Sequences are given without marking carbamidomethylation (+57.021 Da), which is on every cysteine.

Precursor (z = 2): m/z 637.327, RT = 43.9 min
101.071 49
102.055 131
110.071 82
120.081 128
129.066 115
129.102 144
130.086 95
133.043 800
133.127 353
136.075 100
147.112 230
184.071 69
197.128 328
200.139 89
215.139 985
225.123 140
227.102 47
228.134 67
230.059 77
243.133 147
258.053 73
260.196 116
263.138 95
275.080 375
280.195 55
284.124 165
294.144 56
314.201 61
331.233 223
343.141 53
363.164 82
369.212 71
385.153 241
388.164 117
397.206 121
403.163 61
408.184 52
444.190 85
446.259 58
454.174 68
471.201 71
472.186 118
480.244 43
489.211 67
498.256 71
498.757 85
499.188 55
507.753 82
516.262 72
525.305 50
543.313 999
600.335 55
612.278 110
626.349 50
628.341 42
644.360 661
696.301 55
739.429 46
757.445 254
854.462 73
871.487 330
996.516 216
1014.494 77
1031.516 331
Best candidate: EICNLTPDALK - 0.99
Formula: C54H92N14O19S; Theoretical neutral mass: 1272.6384 Da; Share of listed intensity explained: 72%; Bond coverage: 9 of 10; Protein: Calpain-1 catalytic subunit (CAPN1, P07384); Protein positions: 349-359; Neutral mass: 1272.639 Da; Residues whose order the peaks leave open: E1-I2
Fragment annotation:
y1	147.112
y2	260.196
y3	331.233
y4	446.259
y5	543.313
y6	644.360
y7	757.445
y8	871.487
y9	1031.516
y9^2	516.262
b2	243.133
b3	403.163
y1-H2O	129.102
y1-NH3	130.086
y5-H2O	525.305
y6-H2O	626.349
y7-H2O	739.429
y8-NH3	854.462
y9-NH3	1014.494
y9-NH3^2	507.753
b2-H2O	225.123
b3-H2O	385.153
b5-H2O	612.278
a1	102.055
a2	215.139
internal NL-CO	200.139
internal NL	228.134
internal CN	275.080
internal PDA	284.124
internal ICN	388.164
internal PDAL	397.206
internal CNLT	489.211
imm C(cam)	133.043

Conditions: Source species: Homo sapiens. Conditions of this sample: strain: HCA2-hTert; material: primary fibroblasts; genotype: ATG5 knockout; treatment: heavy SILAC labeling (13C6 Arg, 13C6 Lys); time: 4 days of labeling; medium: SILAC MEM with 15% dialyzed FBS; setting: confluent quiescent culture; fraction: 3. Fragmentation | HCD.